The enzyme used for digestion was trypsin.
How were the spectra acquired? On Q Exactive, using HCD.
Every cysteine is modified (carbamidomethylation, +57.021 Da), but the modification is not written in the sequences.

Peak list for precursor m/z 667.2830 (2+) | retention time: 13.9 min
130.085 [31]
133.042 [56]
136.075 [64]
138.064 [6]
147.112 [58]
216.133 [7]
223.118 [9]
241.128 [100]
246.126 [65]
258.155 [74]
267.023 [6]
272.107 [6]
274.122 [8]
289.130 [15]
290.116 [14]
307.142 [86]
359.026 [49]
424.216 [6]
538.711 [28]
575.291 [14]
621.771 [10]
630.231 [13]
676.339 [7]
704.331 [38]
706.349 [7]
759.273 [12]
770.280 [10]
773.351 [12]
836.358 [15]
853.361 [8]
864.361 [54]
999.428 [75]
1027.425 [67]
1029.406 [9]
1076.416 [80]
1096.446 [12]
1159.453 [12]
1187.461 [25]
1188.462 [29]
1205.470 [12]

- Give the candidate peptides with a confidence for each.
  TRPGYECYCK (prob. 0.99)

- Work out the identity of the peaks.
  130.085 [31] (y1-NH3)
133.042 [56] (imm C(cam))
136.075 [64] (imm Y)
138.064 [6] (unknown)
147.112 [58] (y1)
216.133 [7] (unknown)
223.118 [9] (unknown)
241.128 [100] (b2-NH3)
246.126 [65] (unknown)
258.155 [74] (b2)
267.023 [6] (unknown)
272.107 [6] (unknown)
274.122 [8] (unknown)
289.130 [15] (y2-H2O)
290.116 [14] (y2-NH3)
307.142 [86] (y2)
359.026 [49] (unknown)
424.216 [6] (unknown)
538.711 [28] (y8^2)
575.291 [14] (b5)
621.771 [10] (unknown)
630.231 [13] (y4)
676.339 [7] (a6)
704.331 [38] (b6)
706.349 [7] (unknown)
759.273 [12] (y5)
770.280 [10] (int. PGYECY)
773.351 [12] (unknown)
836.358 [15] (unknown)
853.361 [8] (unknown)
864.361 [54] (b7)
999.428 [75] (a8)
1027.425 [67] (b8)
1029.406 [9] (unknown)
1076.416 [80] (y8)
1096.446 [12] (unknown)
1159.453 [12] (a9)
1187.461 [25] (b9)
1188.462 [29] (b9+i)
1205.470 [12] (unknown)

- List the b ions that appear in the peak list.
  b2, b5, b6, b7, b8 and b9.